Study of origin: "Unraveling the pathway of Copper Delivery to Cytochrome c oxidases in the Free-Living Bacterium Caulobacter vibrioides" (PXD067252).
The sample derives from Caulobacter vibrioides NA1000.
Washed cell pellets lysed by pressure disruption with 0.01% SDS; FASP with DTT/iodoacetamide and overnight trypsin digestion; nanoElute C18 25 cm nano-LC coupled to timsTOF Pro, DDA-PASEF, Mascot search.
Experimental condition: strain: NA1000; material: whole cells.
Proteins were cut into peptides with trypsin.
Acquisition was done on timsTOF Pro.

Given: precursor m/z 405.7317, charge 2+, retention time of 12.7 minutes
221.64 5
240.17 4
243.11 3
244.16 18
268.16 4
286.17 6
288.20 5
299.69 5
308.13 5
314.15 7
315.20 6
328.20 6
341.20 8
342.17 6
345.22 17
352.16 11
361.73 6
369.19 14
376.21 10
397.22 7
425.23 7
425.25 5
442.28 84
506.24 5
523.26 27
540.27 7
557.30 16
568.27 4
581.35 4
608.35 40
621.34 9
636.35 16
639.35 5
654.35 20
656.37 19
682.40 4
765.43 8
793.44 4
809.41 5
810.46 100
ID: (-18.01)-ETRPGLR (likely, 75%); else something else (unlikely, 25%)
Neutral mass: 809.449 Da
Fragment annotation: 810.46 (precursor); 442.28 (y4); 608.35 (a6); 523.26 (b5); 345.22 (y3); 636.35 (b6); 369.19 (b3); 352.16 (b3-17); 397.22 (precursor-17^2); 328.20 (y3-17); 425.25 (y4-17); 299.69 (y5^2); 288.20 (y2); 506.24 (b5-17); 221.64 (y4^2); 682.40 (y6-17); 581.35 (y5-17); 268.16 (PGL internal)